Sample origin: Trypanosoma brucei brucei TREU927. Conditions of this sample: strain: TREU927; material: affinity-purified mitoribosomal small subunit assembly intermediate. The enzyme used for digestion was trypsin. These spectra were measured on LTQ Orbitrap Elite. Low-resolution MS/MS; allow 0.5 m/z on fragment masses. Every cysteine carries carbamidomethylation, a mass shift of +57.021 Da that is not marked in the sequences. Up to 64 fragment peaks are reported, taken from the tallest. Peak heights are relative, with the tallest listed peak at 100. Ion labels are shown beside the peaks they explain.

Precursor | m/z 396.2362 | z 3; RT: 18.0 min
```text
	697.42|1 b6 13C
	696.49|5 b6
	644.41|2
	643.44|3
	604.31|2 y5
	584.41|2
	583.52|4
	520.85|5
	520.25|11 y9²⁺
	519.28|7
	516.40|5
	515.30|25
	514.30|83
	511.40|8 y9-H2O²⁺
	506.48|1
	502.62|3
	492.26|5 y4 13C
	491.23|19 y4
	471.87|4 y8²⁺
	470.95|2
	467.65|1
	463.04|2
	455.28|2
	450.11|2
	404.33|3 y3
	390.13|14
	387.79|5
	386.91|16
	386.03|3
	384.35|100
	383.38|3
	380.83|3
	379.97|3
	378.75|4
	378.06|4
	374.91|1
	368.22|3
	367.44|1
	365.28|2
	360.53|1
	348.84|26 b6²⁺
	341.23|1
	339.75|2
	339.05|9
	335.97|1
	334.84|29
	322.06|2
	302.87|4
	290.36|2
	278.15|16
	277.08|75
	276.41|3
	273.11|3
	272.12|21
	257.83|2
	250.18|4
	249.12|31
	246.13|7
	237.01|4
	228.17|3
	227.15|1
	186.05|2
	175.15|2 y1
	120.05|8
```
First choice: FPKPLLSTQR, probability 0.99
Calculated mass: 1185.6870 Da | Cleavages seen: 6 of 9 | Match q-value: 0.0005 | Protein: Protein kinase domain-containing protein (Tb10.6k15.1800, Q38AA0) | Protein positions: 272-281 | Species: Trypanosoma brucei | Order not fixed by the main ion series: K3-L5, T8-Q9